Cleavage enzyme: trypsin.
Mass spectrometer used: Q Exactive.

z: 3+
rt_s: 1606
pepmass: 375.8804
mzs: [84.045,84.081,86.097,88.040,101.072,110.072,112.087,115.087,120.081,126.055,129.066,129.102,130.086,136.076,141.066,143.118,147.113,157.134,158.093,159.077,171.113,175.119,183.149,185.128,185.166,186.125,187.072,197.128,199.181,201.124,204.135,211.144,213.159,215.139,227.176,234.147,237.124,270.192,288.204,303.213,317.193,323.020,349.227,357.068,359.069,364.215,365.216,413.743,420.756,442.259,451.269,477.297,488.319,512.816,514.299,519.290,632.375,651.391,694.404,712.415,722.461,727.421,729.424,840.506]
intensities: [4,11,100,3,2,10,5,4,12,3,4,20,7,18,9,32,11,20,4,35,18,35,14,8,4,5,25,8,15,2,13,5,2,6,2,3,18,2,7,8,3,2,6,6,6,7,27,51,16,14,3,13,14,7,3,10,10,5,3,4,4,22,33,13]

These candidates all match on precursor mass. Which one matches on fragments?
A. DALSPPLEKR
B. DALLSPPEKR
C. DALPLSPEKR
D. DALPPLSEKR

Candidate D: DALPPLSEKR.

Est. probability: 0.99
Interpreted peaks:
175.119,y1
303.213,y2
519.290,y4
632.375,y5
729.424,y6
365.216,y6^2
413.743,y7^2
187.072,b2
158.093,y1-NH3
88.040,a1
159.077,a2
157.134,int(AL-CO)
183.149,int(LP-CO)
185.128,int(AL)
201.124,int(LS)
211.144,int(LP)
84.045,E-H2O immonium
84.081,K-NH3 immonium
86.097,L/I immonium
112.087,R-NH3 immonium